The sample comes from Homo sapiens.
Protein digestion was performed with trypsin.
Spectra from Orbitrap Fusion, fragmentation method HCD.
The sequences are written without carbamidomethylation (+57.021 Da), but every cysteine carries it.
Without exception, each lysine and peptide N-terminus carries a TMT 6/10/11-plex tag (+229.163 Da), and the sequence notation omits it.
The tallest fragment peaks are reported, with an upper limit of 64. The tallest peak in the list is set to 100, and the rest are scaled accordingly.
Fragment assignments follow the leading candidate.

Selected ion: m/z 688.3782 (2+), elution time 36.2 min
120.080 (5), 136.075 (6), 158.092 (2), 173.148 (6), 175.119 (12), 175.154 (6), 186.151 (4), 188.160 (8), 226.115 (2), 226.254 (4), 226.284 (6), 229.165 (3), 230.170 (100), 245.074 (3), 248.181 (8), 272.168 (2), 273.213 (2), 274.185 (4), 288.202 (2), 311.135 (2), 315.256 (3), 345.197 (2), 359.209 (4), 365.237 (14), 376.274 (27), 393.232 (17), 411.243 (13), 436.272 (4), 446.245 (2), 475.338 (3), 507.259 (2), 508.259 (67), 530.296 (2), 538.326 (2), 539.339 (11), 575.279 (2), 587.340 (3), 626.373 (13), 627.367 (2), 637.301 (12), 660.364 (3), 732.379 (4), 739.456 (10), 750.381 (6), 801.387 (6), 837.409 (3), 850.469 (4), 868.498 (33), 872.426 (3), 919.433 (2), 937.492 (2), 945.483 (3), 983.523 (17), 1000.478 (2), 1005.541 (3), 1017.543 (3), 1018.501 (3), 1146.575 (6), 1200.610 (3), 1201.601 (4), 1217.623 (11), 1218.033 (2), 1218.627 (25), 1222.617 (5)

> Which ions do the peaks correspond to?
y(1) 376.274
y(2) 539.339
y(3) 626.373
y(4) 739.456
y(5) 868.498
y(6) 983.523
b(1) 393.232
b(2) 508.259
b(3) 637.301
b(4) 750.381
b(5) 837.409
b(6) 1000.478
b(4)-H2O 732.379
a(1) 365.237
int(N[Deamidated]E) 245.074
immonium Y 136.075
whole tag 230.170

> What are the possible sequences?
1. YN[Deamidated]ELSYK - 0.99

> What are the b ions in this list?
b1, b2, b3, b4, b5 and b6.